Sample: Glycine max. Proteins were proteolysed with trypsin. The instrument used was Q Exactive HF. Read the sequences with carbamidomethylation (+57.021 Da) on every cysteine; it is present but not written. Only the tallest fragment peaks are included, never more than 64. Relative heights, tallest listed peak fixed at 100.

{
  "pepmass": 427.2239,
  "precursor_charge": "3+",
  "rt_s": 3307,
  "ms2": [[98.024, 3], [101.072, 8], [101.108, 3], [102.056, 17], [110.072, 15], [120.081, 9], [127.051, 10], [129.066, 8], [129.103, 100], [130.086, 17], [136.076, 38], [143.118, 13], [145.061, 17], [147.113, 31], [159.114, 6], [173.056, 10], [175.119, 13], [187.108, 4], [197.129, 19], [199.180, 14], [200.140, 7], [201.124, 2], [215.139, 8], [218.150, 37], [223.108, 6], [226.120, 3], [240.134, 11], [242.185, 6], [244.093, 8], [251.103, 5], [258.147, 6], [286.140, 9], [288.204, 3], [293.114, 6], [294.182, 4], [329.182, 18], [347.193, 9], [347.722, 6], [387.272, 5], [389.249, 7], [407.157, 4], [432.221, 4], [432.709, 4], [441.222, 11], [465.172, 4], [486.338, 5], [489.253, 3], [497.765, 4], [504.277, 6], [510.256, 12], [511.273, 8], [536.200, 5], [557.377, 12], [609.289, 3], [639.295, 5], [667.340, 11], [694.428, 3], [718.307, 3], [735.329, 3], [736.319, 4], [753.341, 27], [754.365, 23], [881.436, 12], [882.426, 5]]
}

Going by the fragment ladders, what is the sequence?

The precursor at m/z 427.2239, charge 3+, has a neutral mass of 1278.650 Da.

The y ions, taken from the C-terminus, build up from water plus a proton (19.018):
y1 147.113: +128.095 = K
y2 218.150: +71.037 = A
y3 347.193: +129.043 = E
y4 510.256: +163.063 = Y
y5 639.295: +129.039 = E
y6 753.341: +114.046 = N
y7 881.436: +128.095 = K
The gap from the last y ion to the whole peptide (MH+) is 398.22, which corresponds to a stretch of undetermined residues

b ions, from the N-terminus, starting at a proton (1.007):
b2 173.056: +172.049 = a gap (could be D + G, in either order)
b3 286.140: +113.084 = L/I

Between the cleavages of b 286.140 and y 881.436, by the precursor mass: 113.09 = L/I

Sequence with mass gaps: [172.049 Da]LLKNEYEAK. Leu and Ile weigh the same, so both are written L.

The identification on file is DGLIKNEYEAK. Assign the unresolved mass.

172.049: DG, 172.048 by calculation
The peptide's calculated mass is 1278.646 Da.

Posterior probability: 99%
Labelled peaks:
  101.11 immonium K
  102.06 immonium E
  129.10 y1-H2O
  130.09 y1-NH3
  136.08 immonium Y
  145.06 a2
  147.11 y1
  173.06 b2
  200.14 y2-H2O
  201.12 y2-NH3
  218.15 y2
  242.19 int(IK)
  244.09 int(NE)
  258.15 a3
  286.14 b3
  293.11 int(EY)
  329.18 y3-H2O
  347.19 y3
  407.16 int(NEY)
  432.22 y7-H2O^2+
  432.71 y7-NH3^2+
  441.22 y7^2+
  489.25 y8-NH3^2+
  497.77 y8^2+
  510.26 y4
  536.20 int(NEYE)
  639.30 y5
  735.33 y6-H2O
  736.32 y6-NH3
  753.34 y6
  881.44 y7